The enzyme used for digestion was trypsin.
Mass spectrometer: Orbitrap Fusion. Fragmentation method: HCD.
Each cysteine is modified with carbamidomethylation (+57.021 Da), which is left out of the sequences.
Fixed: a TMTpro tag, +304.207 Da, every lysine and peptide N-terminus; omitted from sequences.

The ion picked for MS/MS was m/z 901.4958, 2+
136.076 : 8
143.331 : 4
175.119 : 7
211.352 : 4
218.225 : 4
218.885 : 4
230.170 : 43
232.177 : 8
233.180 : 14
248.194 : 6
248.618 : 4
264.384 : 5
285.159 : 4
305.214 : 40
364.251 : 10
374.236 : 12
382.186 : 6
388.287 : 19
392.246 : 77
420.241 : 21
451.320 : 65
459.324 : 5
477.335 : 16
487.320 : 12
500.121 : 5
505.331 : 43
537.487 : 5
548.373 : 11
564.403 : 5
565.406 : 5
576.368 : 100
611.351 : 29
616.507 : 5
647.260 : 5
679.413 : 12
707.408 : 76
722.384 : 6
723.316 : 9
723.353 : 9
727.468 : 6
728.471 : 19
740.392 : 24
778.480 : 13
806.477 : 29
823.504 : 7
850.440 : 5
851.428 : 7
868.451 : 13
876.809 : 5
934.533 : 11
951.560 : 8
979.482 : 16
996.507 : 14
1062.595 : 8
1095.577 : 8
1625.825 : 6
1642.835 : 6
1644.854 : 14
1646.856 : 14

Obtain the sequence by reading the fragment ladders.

The precursor sits at m/z 901.4958 with charge 2+, so the neutral mass is 1800.977 Da.

y fragments, read from the C-terminus, starting with one water and one proton (19.018):
y1 451.320: +432.302 = K(+304.21)
y2 611.351: +160.031 = C(+57.02)
y3 740.392: +129.041 = E
y4 868.451: +128.059 = Q
y5 996.507: +128.056 = Q
y6 1095.577: +99.070 = V
Last y ion to whole peptide (MH+): 706.41 = a gap that this step does not resolve

b series read N-terminus first; origin at a proton (1.007):
b1 392.246: +391.239 = S with the terminal +304.21
b2 505.331: +113.085 = L/I
b3 576.368: +71.037 = A
b4 707.408: +131.040 = M
b5 806.477: +99.069 = V
b6 934.533: +128.056 = Q
b7 1062.595: +128.062 = Q
What remains between the final b ion and the whole peptide (MH+, less water)? 721.38 = a gap that this step does not resolve

Peptide matched to the spectrum: SLAMVQQECK, computed mass 1800.972 Da. The ladders do not distinguish L from I.

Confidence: 99%
Fragment matches:
mz,ion
451.320,y1
611.351,y2
740.392,y3
868.451,y4
996.507,y5
1095.577,y6
392.246,b1
505.331,b2
576.368,b3
707.408,b4
806.477,b5
934.533,b6
1062.595,b7
722.384,y3-H2O
850.440,y4-H2O
851.428,y4-NH3
979.482,y5-NH3
487.320,b2-H2O
364.251,a1
477.335,a2
548.373,a3
679.413,a4
778.480,a5
305.214,intact tag